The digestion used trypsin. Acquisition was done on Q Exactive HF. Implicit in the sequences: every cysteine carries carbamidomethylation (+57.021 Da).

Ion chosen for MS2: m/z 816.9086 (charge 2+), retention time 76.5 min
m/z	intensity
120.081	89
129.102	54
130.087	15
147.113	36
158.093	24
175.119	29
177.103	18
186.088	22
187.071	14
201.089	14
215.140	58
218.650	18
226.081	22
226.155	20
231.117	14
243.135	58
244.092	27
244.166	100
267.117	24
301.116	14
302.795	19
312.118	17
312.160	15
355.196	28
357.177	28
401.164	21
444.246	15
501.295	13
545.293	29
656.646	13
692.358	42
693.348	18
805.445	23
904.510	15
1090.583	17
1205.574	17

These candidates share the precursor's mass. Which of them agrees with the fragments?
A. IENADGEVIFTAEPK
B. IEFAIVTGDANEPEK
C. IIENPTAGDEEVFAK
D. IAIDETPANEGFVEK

Choice A, IENADGEVIFTAEPK.

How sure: confident, 99%
Annotated peaks: 120.081: imm. F; 129.102: y1-H2O; 130.087: y1-NH3; 147.113: y1; 158.093: int NA-CO; 186.088: int NA; 187.071: int AD; 201.089: int AE; 215.140: a2; 226.081: int EN-H2O; 226.155: y2-H2O; 243.135: b2; 244.092: int EN; 244.166: y2; 301.116: int NAD; 355.196: y3-H2O; 357.177: b3; 401.164: int DGEV; 444.246: y4; 545.293: y5; 692.358: y6; 805.445: y7; 904.510: y8; 1090.583: y10